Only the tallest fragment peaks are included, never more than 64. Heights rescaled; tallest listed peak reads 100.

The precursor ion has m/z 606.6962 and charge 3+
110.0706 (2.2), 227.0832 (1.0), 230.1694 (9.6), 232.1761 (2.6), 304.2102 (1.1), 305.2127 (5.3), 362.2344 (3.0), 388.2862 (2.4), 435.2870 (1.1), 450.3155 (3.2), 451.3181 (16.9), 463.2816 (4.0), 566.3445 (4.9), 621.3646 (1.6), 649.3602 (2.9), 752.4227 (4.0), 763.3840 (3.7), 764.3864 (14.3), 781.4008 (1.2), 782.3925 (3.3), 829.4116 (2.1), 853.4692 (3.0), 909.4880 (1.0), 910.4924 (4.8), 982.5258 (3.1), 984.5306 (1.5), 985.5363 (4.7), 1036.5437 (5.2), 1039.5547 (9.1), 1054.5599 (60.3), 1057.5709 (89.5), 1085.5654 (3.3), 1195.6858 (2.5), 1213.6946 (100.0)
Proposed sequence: [+304.2071]-LTQEQIAAAHK[+304.2071] - tentative
Precursor neutral mass: 1817.067 Da
Fragment ions: b9-17 at 1213.69; y1 at 451.32; intact tag at 305.21; imm. H at 110.07

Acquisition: Digest: trypsin. Recorded on Orbitrap Exploris 480. The software merged each recognised isotope cluster into one peak at charge 1.